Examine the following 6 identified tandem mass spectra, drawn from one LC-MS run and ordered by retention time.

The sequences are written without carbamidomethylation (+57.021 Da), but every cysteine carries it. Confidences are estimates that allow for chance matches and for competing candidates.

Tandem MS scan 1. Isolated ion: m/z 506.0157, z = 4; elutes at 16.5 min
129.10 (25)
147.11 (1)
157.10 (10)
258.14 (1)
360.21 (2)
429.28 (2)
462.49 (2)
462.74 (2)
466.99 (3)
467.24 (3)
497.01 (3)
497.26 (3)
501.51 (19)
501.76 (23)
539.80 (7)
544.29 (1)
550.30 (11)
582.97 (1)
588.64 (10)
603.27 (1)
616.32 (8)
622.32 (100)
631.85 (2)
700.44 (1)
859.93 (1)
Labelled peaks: 147.11 y1 +K | 429.28 y4 +PGK | 700.44 y7 +SAL | 539.80 y11 2+ | 360.21 y11 3+ | 631.85 y13 2+ +PS | 550.30 y16 3+ +TRE | 588.64 y17 3+ +D | 622.32 y18 3+ +T | 466.99 y18 4+ | 157.10 b2 +GV | 258.14 b3 +T | 129.10 a2 | 501.51 parent-H2O 4+ | 501.76 parent-NH3 4+ | 467.24 y18 4+ 13C
Peptide call: GVTDTREPSPGSHSALPGKK
Conf.: 90%
Also possible: nothing close
Precursor neutral mass: 2020.034 Da

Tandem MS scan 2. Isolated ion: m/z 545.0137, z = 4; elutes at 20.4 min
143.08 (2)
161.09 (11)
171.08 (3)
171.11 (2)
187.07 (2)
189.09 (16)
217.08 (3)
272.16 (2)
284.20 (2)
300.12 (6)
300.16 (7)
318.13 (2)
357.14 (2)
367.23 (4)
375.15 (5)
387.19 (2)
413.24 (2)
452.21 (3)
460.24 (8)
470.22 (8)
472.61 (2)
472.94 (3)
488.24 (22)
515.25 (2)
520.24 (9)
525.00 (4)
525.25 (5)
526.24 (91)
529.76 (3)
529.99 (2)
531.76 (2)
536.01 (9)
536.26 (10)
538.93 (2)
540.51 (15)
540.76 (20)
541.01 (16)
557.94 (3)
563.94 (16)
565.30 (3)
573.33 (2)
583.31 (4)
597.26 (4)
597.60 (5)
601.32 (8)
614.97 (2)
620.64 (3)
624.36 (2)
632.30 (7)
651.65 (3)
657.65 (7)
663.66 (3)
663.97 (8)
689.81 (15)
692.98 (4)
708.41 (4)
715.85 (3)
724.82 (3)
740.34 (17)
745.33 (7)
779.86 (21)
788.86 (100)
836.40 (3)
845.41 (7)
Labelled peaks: 632.30 y11 2+ | 689.81 y12 2+ +D | 740.34 y13 2+ +T | 788.86 y14 2+ +P | 526.24 y14 3+ | 845.41 y15 2+ +I | 563.94 y15 3+ | 620.64 y17 3+ +GI | 663.66 y18 3+ +E | 189.09 b2 +TS | 318.13 b3 +E | 375.15 b4 +G | 488.24 b5 +I | 601.32 b6 +I | 779.86 y14-H2O 2+ | 836.40 y15-H2O 2+ | 171.08 b2-H2O | 300.12 b3-H2O | 357.14 b4-H2O | 470.22 b5-H2O | 583.31 b6-H2O | 161.09 a2 | 460.24 a5 | 573.33 a6 | 540.51 parent-H2O 4+ | 540.76 parent-NH3 4+ | 171.11 int(GI) | 187.07 int(EG) | 217.08 int(SE) | 284.20 int(GII) | 300.16 int(EGI) | 387.19 int(SEGI) | 413.24 int(EGII) | 541.01 parent-NH3 4+ 13C
Peptide call: TSEGIIPTDSDNEKGERNSK
Conf.: 90%
Also possible: nothing close
Precursor neutral mass: 2176.026 Da

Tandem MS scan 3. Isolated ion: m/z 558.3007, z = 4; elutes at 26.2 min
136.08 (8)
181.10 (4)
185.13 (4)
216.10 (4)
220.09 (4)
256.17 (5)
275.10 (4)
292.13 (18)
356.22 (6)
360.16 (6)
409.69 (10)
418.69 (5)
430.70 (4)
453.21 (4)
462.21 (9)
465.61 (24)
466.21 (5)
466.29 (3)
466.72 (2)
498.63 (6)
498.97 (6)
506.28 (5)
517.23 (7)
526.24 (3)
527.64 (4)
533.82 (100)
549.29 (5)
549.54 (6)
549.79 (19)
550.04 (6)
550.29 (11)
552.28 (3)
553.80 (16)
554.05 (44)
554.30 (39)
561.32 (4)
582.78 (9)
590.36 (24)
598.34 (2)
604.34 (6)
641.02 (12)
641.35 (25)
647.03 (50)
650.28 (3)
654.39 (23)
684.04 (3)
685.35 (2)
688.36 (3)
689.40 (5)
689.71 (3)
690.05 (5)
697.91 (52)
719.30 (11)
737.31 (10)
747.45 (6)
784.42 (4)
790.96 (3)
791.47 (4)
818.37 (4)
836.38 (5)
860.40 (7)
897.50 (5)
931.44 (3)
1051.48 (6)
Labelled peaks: 533.82 y10 2+ | 356.22 y10 3+ | 590.36 y11 2+ +L | 654.39 y12 2+ +Q | 697.91 y13 2+ +S | 465.61 y13 3+ | 747.45 y14 2+ +V | 498.63 y14 3+ | 790.96 y15 2+ +S | 527.64 y15 3+ | 561.32 y16 3+ +T | 604.34 y17 3+ +E | 647.03 y18 3+ +Q | 689.71 y19 3+ +Q | 292.13 b2 +YQ | 650.28 b5 +QET | 737.31 b6 +S | 836.38 b7 +V | 1051.48 b9 +SQ | 689.40 y13-NH3 2+ | 897.50 y17-NH3 2+ | 275.10 b2-NH3 | 719.30 b6-H2O | 818.37 b7-H2O | 553.80 parent-H2O 4+ | 554.05 parent-NH3 4+ | 216.10 int(SQ) | 136.08 Y immonium | 498.97 y14 3+ 13C | 554.30 parent-NH3 4+ 13C | 690.05 y19 3+ 13C | 791.47 y15 2+ 13C
Peptide call: YQQETSVSQLPGRPKSPLSK
Conf.: 99%
Also possible: nothing close
Precursor neutral mass: 2229.174 Da

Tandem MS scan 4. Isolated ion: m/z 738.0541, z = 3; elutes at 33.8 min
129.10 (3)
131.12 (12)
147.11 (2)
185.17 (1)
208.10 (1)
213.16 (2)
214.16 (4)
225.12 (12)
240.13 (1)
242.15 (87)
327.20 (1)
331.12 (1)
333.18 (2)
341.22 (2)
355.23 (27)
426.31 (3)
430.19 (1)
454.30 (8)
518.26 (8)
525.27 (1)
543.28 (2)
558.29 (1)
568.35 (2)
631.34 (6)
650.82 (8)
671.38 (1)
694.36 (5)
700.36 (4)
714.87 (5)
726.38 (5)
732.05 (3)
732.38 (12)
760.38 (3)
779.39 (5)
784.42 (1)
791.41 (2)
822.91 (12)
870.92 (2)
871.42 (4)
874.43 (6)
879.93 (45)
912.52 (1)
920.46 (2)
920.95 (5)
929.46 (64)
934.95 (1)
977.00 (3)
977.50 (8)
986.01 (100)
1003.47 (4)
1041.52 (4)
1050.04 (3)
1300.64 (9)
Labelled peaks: 147.11 y1 +K | 333.18 y3 +GE | 518.26 y5 +GQ | 631.34 y6 +L | 760.38 y7 +E | 874.43 y8 +N | 1003.47 y9 +E | 1300.64 y12 +PSL | 650.82 y12 2+ | 714.87 y13 2+ +K | 779.39 y14 2+ +E | 822.91 y15 2+ +S | 879.93 y16 2+ +N | 929.46 y17 2+ +V | 986.01 y18 2+ +I | 1050.04 y19 2+ +Q | 700.36 y19 3+ | 242.15 b2 +LQ | 355.23 b3 +I | 454.30 b4 +V | 568.35 b5 +N | 784.42 b7 +SE | 912.52 b8 +K | 791.41 b14 2+ | 129.10 y1-H2O | 870.92 y16-H2O 2+ | 871.42 y16-NH3 2+ | 920.46 y17-H2O 2+ | 920.95 y17-NH3 2+ | 977.00 y18-H2O 2+ | 977.50 y18-NH3 2+ | 1041.52 y19-NH3 2+ | 225.12 b2-NH3 | 214.16 a2 | 426.31 a4 | 732.05 parent-H2O 3+ | 732.38 parent-NH3 3+ | 185.17 int(IV-CO) | 213.16 int(IV) | 327.20 int(IVN) | 331.12 int(NSE) | 341.22 int(QIV) | 430.19 int(VNSE)
Peptide call: LQIVNSEKPSLENELGQGEK
Conf.: 99%
Also possible: nothing close
Precursor neutral mass: 2211.140 Da

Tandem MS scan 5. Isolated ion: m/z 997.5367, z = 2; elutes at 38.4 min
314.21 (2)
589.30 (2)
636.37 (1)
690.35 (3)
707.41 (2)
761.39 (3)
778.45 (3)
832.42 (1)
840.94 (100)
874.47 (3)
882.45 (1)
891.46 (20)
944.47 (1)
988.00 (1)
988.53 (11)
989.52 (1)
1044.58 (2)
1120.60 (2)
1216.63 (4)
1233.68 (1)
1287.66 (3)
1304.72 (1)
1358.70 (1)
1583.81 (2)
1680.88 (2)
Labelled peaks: 589.30 y5 | 690.35 y6 +T | 761.39 y7 +A | 874.47 y8 +L | 1044.58 y10 +GI | 1216.63 y12 +GD | 1287.66 y13 +A | 1358.70 y14 +A | 1583.81 y16 +PQ | 1680.88 y17 +P | 840.94 y17 2+ | 891.46 y18 2+ +T | 314.21 b3 +VLT | 636.37 b6 +PPQ | 707.41 b7 +A | 778.45 b8 +A | 1120.60 b12 | 1233.68 b13 +L | 1304.72 b14 +A | 832.42 y17-NH3 2+ | 882.45 y18-H2O 2+ | 988.53 parent-H2O 2+
Peptide call: VLTPPQAAGDGILATTANQR
Conf.: 99%
Also possible: nothing close
Precursor neutral mass: 1993.059 Da

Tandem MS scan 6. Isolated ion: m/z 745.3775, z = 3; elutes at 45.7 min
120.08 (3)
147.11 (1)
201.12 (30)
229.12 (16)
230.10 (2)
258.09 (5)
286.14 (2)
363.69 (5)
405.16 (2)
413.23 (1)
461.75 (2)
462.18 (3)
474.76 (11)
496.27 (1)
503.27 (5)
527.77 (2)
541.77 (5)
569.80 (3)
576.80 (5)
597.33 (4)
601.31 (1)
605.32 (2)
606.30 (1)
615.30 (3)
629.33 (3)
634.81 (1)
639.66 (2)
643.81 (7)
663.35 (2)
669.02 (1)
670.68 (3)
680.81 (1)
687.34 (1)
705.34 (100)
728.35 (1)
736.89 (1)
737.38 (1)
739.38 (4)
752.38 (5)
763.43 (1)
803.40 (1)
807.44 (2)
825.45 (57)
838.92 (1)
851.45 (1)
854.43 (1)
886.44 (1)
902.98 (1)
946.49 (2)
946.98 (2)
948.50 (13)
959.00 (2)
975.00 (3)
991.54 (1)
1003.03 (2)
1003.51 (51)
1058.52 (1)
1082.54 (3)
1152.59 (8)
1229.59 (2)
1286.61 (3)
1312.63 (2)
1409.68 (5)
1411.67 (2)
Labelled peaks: 147.11 y1 +K | 605.32 y5 | 752.38 y6 +F | 851.45 y7 +V | 948.50 y8 +P | 474.76 y8 2+ | 503.27 y9 2+ +G | 1152.59 y10 +F | 576.80 y10 2+ | 1312.63 y11 +C | 1409.68 y12 +P | 705.34 y12 2+ | 803.40 y14 2+ +PV | 838.92 y15 2+ +A | 902.98 y16 2+ +K | 946.49 y17 2+ +S | 975.00 y18 2+ +G | 1003.51 y19 2+ +G | 229.12 b2 +DI | 286.14 b3 +G | 629.33 b7 | 363.69 b8 2+ +P | 825.45 b9 +V | 413.23 b9 2+ | 461.75 b10 2+ +P | 1082.54 b11 +C | 541.77 b11 2+ | 1229.59 b12 +F | 615.30 b12 2+ | 1286.61 b13 +G | 643.81 b13 2+ | 807.44 b9-H2O | 634.81 b13-H2O 2+ | 201.12 a2 | 739.38 parent-H2O 3+ | 230.10 int(PC-CO) | 258.09 int(PC) | 405.16 int(PCF) | 462.18 int(PCFG) | 120.08 F immonium
Peptide call: DIGGSKAPVPCFGPVFTEVEK
Conf.: 99%
Also possible: nothing close
Precursor neutral mass: 2233.111 Da

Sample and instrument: These are HCD spectra. Material: synthetic peptides.